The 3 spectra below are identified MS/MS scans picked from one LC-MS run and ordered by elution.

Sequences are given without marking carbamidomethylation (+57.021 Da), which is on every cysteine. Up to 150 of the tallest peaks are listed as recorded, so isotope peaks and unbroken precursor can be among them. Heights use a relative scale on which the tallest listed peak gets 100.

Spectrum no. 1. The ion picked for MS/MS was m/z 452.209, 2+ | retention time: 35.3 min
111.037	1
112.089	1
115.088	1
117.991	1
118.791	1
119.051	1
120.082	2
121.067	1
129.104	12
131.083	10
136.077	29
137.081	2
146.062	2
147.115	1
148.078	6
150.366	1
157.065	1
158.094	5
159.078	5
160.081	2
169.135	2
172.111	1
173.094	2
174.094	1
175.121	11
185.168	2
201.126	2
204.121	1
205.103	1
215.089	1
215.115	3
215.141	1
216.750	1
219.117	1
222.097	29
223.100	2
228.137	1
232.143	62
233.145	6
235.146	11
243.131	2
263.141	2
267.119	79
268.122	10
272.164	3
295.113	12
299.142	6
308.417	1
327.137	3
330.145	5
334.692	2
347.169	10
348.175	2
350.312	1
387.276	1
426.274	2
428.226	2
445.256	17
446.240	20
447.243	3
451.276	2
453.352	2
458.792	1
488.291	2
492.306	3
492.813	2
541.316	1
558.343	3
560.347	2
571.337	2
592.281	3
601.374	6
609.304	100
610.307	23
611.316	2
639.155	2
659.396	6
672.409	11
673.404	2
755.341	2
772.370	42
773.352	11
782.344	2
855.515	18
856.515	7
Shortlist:
1. MYYVDGR - 0.99
Calculated monoisotopic mass: 902.3956 Da
Cleavages seen: 6 of 6
Protein: Toll/interleukin-1 receptor domain-containing adapter protein (TIRAP, P58753)
Taxon: Homo sapiens
Observed mass: 902.403 Da
Order not fixed by the main ion series: none
Marked peaks: 609.304 = y5, 267.119 = a2, 232.143 = y2, 772.370 = y6, 136.077 = Y immonium, 610.307 = y5 13C, 446.240 = y4, 295.113 = b2, 175.121 = y1, 235.146 = internal YV-CO, 268.122 = a2 13C, 347.169 = y3, 233.145 = y2 13C, 299.142 = internal YY-CO, 330.145 = y3-NH3, 158.094 = y1-NH3, 215.115 = y2-NH3, 327.137 = internal YY, 592.281 = y5-NH3, 447.243 = y4 13C, 428.226 = y4-H2O, 755.341 = y6-NH3, 263.141 = internal YV, 137.081 = Y immonium 13C, 611.316 = y5 13C2, 348.175 = y3 13C, 112.089 = R-NH3 immonium

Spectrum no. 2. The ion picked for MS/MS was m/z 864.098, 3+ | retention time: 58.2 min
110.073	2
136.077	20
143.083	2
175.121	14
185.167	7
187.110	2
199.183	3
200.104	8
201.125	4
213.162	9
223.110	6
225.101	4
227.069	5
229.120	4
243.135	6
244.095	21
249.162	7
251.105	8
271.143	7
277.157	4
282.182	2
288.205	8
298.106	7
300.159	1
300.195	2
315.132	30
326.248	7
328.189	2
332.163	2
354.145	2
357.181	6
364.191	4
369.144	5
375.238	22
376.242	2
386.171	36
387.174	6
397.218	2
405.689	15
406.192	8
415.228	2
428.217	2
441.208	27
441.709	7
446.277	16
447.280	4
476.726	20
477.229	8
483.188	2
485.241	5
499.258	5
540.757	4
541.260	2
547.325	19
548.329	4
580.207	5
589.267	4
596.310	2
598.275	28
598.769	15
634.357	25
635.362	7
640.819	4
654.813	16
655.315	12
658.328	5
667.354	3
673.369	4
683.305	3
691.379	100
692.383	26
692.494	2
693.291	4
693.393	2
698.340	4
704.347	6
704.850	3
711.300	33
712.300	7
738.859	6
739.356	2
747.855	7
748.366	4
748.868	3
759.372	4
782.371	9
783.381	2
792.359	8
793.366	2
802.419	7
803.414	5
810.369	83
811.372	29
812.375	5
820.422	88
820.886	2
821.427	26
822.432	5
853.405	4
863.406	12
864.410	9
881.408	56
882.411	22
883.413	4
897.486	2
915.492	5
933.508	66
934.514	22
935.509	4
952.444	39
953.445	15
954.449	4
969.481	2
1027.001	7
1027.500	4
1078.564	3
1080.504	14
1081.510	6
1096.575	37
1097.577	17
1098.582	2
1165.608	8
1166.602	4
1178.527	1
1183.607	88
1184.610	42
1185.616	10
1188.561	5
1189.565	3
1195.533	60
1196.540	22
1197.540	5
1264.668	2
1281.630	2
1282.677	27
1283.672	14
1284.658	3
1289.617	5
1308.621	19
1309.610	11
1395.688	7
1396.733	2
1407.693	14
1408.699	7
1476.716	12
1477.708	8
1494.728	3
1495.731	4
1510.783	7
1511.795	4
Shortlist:
1. HSEEDLVAAQDLVSYLEGSTASLR - 0.99
Calculated monoisotopic mass: 2589.2558 Da
Cleavages seen: 21 of 23
Protein: Toll/interleukin-1 receptor domain-containing adapter protein (TIRAP, P58753)
Taxon: Homo sapiens
Observed mass: 2589.272 Da
Order not fixed by the main ion series: H1-S2, D5-L6
Marked peaks: 691.379 = y7, 820.422 = y8, 1183.607 = y11, 810.369 = b7, 933.508 = y9, 1195.533 = b11, 881.408 = b8, 1184.610 = y11 13C, 952.444 = b9, 1096.575 = y10, 386.171 = internal AAQD, 711.300 = b6, 315.132 = internal AQD, 811.372 = b7 13C, 598.275 = b11²⁺, 1282.677 = y12, 441.208 = b8²⁺, 692.383 = y7 13C, 821.427 = y8 13C, 634.357 = y6, 934.514 = y9 13C, 375.238 = y3, 1196.540 = b11 13C, 882.411 = b8 13C, 244.095 = internal QD, 476.726 = b9²⁺, 136.077 = Y immonium, 547.325 = y5, 1308.621 = b12, 1097.577 = y10 13C, 446.277 = y4, 654.813 = b12²⁺, 953.445 = b9 13C, 405.689 = b7²⁺, 1283.672 = y12 13C, 1080.504 = b10, 175.121 = y1, 1407.693 = b13, 655.315 = b12²⁺ 13C, 1476.716 = b14-H2O, 1185.616 = y11 13C2, 782.371 = a7, 213.162 = internal LV, 251.105 = internal SY, 477.229 = b9²⁺ 13C, 792.359 = b7-H2O, 406.192 = b7²⁺ 13C, 1477.708 = b14-H2O 13C, 288.205 = y2, 200.104 = internal AQ, 1408.699 = b13 13C, 712.300 = b6 13C, 802.419 = y8-H2O, 441.709 = b8²⁺ 13C, 635.362 = y6 13C, 249.162 = internal YL-CO, 185.167 = internal LV-CO, 271.143 = internal AAQ, 1510.783 = y14, 223.110 = internal SY-CO, 357.181 = internal QDL, 704.347 = b13²⁺, 1081.510 = b10 13C, 387.174 = internal AAQD 13C, 243.135 = internal LE, 738.859 = b14-H2O²⁺, 812.375 = b7 13C2, 1197.540 = b11 13C2, 915.492 = y9-H2O, 822.432 = y8 13C2, 580.207 = b5-H2O, 673.369 = y7-H2O, 201.125 = internal SL, 954.449 = b9 13C2, 277.157 = internal YL, 229.120 = internal DL, 548.329 = y5 13C, 1511.795 = y14 13C, 935.509 = y9 13C2, 225.101 = b2, 364.191 = internal SYL, 447.280 = y4 13C, 540.757 = b10²⁺, 883.413 = b8 13C2, 693.291 = b6-H2O, 1495.731 = b14 13C, 589.267 = b11-H2O²⁺, 1494.728 = b14, 1078.564 = y10-H2O, 683.305 = a6, 704.850 = b13²⁺ 13C, 328.189 = internal DLV, 354.145 = b3, 376.242 = y3 13C, 143.083 = internal AA, 282.182 = internal LVS-H2O, 483.188 = b4, 110.073 = H immonium, 1098.582 = y10 13C2, 1264.668 = y12-H2O, 541.260 = b10²⁺ 13C, 187.110 = internal VS, 820.886 = b15-NH3²⁺, 300.195 = internal LVS, 739.356 = b14-H2O²⁺ 13C, 783.381 = a7 13C, 793.366 = b7-H2O 13C, 428.217 = internal AQDL, 300.159 = internal LEG

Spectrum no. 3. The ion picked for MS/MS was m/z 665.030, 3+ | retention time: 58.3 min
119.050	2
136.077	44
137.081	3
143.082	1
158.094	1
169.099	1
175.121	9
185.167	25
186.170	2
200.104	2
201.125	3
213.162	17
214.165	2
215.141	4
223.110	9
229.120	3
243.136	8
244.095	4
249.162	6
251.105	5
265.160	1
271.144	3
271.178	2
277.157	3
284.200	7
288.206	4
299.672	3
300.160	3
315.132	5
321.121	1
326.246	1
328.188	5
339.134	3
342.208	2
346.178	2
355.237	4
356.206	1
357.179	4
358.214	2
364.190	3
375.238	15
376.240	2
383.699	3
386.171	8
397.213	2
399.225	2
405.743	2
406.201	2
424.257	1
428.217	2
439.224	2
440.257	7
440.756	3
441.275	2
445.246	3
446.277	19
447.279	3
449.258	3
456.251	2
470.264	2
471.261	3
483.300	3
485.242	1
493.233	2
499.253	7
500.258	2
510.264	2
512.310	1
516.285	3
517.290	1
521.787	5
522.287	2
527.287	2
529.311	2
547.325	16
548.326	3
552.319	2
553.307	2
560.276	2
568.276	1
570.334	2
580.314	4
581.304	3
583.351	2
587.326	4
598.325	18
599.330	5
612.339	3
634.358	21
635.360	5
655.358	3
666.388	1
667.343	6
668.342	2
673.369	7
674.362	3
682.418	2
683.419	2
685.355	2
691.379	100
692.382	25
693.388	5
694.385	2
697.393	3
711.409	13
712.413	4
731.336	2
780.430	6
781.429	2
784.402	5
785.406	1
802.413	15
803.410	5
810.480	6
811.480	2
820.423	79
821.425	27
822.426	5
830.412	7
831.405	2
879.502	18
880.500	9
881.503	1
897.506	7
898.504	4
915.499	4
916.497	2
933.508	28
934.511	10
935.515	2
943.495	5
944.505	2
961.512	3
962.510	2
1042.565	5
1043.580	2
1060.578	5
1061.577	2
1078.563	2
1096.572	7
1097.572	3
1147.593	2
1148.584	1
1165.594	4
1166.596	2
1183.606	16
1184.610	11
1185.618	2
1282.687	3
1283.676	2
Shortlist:
1. LVAAQDLVSYLEGSTASLR - 0.99
Calculated monoisotopic mass: 1992.0528 Da
Cleavages seen: 17 of 18
Protein: Toll/interleukin-1 receptor domain-containing adapter protein (TIRAP, P58753)
Taxon: Homo sapiens
Observed mass: 1992.068 Da
Order not fixed by the main ion series: L1-V2
Marked peaks: 691.379 = y7, 820.423 = y8, 136.077 = Y immonium, 933.508 = y9, 821.425 = y8 13C, 185.167 = a2, 692.382 = y7 13C, 634.358 = y6, 446.277 = y4, 879.502 = b9-H2O, 598.325 = b6, 213.162 = b2, 547.325 = y5, 1183.606 = y11, 375.238 = y3, 802.413 = y8-H2O, 711.409 = b7, 1184.610 = y11 13C, 934.511 = y9 13C, 175.121 = y1, 223.110 = internal SY-CO, 880.500 = b9-H2O 13C, 386.171 = internal AAQD, 243.136 = internal LE, 897.506 = b9, 673.369 = y7-H2O, 284.200 = b3, 1096.572 = y10, 810.480 = b8, 249.162 = internal YL-CO, 251.105 = internal SY, 803.410 = y8-H2O 13C, 635.360 = y6 13C, 822.426 = y8 13C2, 693.388 = y7 13C2, 1060.578 = b10, 1042.565 = b10-H2O, 328.188 = internal DLV, 599.330 = b6 13C, 315.132 = internal AQD, 215.141 = internal LE-CO, 712.413 = b7 13C, 288.206 = y2, 357.179 = internal QDL, 898.504 = b9 13C, 580.314 = b6-H2O, 244.095 = internal QD, 1165.594 = y11-H2O, 915.499 = y9-H2O, 355.237 = b4, 1282.687 = y12, 1097.572 = y10 13C, 364.190 = internal SYL, 548.326 = y5 13C, 447.279 = y4 13C, 277.157 = internal YL, 201.125 = internal SL, 137.081 = Y immonium 13C, 300.160 = internal LEG, 229.120 = internal DL, 483.300 = b5, 271.144 = internal AAQ, 581.304 = b6-NH3, 214.165 = b2 13C, 186.170 = a2 13C, 493.233 = internal SYLE, 694.385 = y7 13C3, 346.178 = internal SYL-H2O, 570.334 = a6, 1061.577 = b10 13C, 456.251 = internal QDLV, 358.214 = y3-NH3, 811.480 = b8 13C, 683.419 = a7, 1078.563 = y10-H2O, 1166.596 = y11-H2O 13C, 916.497 = y9-H2O 13C, 1185.618 = y11 13C2, 376.240 = y3 13C, 200.104 = internal AQ, 271.178 = y2-NH3, 529.311 = y5-H2O, 428.217 = internal AQDL, 935.515 = y9 13C2, 406.201 = internal YLE, 158.094 = y1-NH3, 143.082 = internal AA, 881.503 = b9-H2O 13C2, 265.160 = y5-H2O²⁺

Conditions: Biological source: Homo sapiens. Acquired with HCD fragmentation.